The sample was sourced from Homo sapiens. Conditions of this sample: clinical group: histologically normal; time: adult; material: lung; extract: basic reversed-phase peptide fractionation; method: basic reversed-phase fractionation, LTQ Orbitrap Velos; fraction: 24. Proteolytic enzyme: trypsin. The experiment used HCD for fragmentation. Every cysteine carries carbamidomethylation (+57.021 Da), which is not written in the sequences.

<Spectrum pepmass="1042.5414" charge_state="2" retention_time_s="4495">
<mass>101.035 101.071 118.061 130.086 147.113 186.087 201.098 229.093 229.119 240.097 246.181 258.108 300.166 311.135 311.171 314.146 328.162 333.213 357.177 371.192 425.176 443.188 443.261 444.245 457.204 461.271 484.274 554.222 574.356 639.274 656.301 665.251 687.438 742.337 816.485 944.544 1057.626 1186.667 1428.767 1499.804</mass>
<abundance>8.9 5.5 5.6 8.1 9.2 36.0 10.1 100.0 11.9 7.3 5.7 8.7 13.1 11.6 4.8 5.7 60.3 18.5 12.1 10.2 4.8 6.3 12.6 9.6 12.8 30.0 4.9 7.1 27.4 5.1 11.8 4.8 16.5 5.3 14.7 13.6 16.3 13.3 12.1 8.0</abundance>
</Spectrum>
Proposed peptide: (+43.01)-GQVEQANQELQELIQSVK, 0.99
Modifications: carbamylation on the N-terminus
Chemical formula: C87H146N26O33
Precursor error: +6.6 ppm
Intensity explained: 95%
Cleavages seen: 16 of 17
From protein: Laminin subunit beta-2 (LAMB2, P55268)
Residues: 1503-1520
Protein's organism: Homo sapiens
Residues whose order the peaks leave open: N7-Q8
Peak annotations:
  147.113 y1
  246.181 y2
  333.213 y3
  461.271 y4
  574.356 y5
  687.438 y6
  816.485 y7
  944.544 y8
  1057.626 y9
  1186.667 y10
  1428.767 y12
  1499.804 y13
  101.035 b1
  229.093 b2
  328.162 b3
  457.204 b4
  656.301 b6
  130.086 y1-17
  443.261 y4-18
  444.245 y4-17
  311.135 b3-17
  639.274 b6-17
  201.098 a2
  300.166 a3
  186.087 int AN
  229.119 int VE
  240.097 int EQ-18
  258.108 int EQ
  314.146 int QAN
  357.177 int QVE
  371.192 int QEL
  443.188 int EQAN
  484.274 int LQEL
  101.071 Q immonium